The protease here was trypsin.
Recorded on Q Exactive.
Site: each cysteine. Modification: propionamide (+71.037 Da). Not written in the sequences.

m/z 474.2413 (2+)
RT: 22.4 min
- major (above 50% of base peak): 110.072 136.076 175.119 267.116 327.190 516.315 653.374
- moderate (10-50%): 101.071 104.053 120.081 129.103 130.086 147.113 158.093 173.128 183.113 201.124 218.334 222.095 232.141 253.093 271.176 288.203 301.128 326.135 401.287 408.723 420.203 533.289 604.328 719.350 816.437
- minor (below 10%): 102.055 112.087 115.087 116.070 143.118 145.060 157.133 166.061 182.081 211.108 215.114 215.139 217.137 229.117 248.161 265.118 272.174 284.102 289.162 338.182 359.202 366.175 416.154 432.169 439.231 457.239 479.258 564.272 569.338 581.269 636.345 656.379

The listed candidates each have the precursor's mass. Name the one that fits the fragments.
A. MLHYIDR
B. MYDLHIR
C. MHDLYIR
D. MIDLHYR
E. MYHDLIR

Option E: MYHDLIR. Tally of matched b and y ions: 3 for A, 6 for B, 4 for C, 4 for D and 9 for E.

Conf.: 0.99
Interpreted peaks:
104.053 → Imm-M
110.072 → Imm-H
112.087 → Imm-R-NH3
136.076 → Imm-Y
158.093 → y_1-NH3
175.119 → y_1
201.124 → int(DL-CO)
229.117 → int(DL)
253.093 → int(HD)
267.116 → a_2
271.176 → y_2-NH3
288.203 → y_2
301.128 → int(YH)
327.190 → y_5++
366.175 → int(HDL)
401.287 → y_3
408.723 → y_6++
416.154 → int(YHD)
432.169 → b_3
516.315 → y_4
636.345 → y_5-NH3
653.374 → y_5
816.437 → y_6